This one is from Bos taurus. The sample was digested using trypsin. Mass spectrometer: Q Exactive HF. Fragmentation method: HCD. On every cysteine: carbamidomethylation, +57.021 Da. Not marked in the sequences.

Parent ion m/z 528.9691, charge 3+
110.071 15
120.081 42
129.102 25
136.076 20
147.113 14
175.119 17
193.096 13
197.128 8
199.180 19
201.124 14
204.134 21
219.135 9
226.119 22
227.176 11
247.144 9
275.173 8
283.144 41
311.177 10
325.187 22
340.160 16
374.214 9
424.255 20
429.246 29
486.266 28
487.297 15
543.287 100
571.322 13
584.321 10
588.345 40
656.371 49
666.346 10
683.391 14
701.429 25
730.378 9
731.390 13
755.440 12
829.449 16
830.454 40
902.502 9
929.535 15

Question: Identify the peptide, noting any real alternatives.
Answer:
* MKPQVVFVLGGPGAGK: almost certain

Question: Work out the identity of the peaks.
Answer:
120.081,F immonium
129.102,y1-H2O
147.113,y1
204.134,y2
226.119,int(PQ)
247.144,int(VF)
275.173,y3
325.187,int(PQV)
424.255,int(PQVV)
429.246,y5
486.266,y6
543.287,y7
571.322,int(PQVVF)
584.321,b5
656.371,y8
683.391,b6
755.440,y9
830.454,b7
902.502,y10
929.535,b8
Likely also present: EGGLLTLAGAR, charge 2, m/z 529.30; its peaks: y1 175.119, y4 374.214, y5 487.297, y6 588.345, y7 701.429